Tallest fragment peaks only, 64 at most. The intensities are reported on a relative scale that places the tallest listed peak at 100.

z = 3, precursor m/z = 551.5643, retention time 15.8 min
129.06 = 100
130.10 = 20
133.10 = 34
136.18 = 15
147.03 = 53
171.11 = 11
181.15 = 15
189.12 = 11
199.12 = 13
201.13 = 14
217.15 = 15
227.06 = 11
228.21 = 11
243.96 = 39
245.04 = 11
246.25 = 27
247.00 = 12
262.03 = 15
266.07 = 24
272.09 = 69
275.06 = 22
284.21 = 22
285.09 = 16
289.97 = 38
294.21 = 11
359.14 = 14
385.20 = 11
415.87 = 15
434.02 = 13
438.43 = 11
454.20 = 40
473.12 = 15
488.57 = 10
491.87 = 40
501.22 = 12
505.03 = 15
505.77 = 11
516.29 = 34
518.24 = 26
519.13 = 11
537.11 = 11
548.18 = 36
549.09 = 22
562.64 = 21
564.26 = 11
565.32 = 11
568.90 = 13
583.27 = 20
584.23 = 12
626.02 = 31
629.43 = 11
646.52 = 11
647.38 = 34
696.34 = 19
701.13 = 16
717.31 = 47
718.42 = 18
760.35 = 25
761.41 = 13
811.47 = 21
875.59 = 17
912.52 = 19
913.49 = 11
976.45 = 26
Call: EC[+57.0215]IGGC[+57.0215]TDLESM[+15.9949]HK (very high, 99%)
Modified residues: carbamidomethylation on C2, carbamidomethylation on C6 and oxidation on M12
Elemental formula: C64H105N19O26S3
Monoisotopic mass: 1651.6640 Da
Precursor mass error: +4.3 ppm
Intensity explained: 37%
Backbone bonds with an ion: 9 of 13
Neutral mass: 1651.671 Da
Identified fragments:
129.06 → y1-18
147.03 → y1
262.03 → a2
272.09 → b2-18
284.21 → y2
289.97 → b2
385.20 → b3-18
438.43 → y7^2+ or b8-18^2+
501.22 → y4-17
518.24 → y4
519.13 → y4 13C
568.90 → y9^2+
626.02 → y11^2+
647.38 → y5
760.35 → y6
761.41 → y6 13C
976.45 → y8

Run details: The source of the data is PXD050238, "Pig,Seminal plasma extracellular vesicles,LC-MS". The biological source of the sample is Sus scrofa domesticus. Proteomics of seminal plasma extracellular vesicles from boars with extremely high or low sperm motility, to find protein biomarkers related to sperm motility. Twelve boars were studied, six per motility group. Sample details: strain: Yorkshire; material: seminal plasma extracellular vesicles; extract: ultracentrifugation-isolated vesicles, urea lysis, FASP trypsin digest. The digest was prepared with trypsin. These are HCD spectra acquired on Orbitrap Fusion. Expect fragment mass errors of up to 0.5 m/z.